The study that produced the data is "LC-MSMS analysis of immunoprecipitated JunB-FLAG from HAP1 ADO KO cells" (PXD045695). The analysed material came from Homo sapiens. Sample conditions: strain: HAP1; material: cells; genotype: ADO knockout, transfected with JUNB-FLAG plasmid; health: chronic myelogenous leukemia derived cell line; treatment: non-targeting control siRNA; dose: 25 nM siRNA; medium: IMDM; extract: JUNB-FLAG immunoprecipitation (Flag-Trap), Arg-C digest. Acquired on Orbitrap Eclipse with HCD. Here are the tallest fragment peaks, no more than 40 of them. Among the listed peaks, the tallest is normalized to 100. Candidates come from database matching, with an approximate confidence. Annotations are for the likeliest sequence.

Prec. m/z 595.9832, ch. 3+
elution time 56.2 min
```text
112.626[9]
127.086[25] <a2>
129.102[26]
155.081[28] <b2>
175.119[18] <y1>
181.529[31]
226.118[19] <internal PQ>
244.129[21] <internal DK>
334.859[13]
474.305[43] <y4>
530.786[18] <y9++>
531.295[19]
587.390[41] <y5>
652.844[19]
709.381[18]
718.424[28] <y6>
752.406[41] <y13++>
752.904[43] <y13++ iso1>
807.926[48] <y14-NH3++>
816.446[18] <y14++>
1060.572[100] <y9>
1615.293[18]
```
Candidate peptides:
- GPQSLDKPMNMLSVLR, high, 90%
Modifications: none
Precursor mass error: +0.0 ppm
Matched intensity: 76%
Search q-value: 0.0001
Protein: Zinc finger protein 536 (ZNF536, O15090)
Location: 1254-1269
Residues whose order the peaks leave open: G1-P2, S4-K7, P8-N10, S13-L15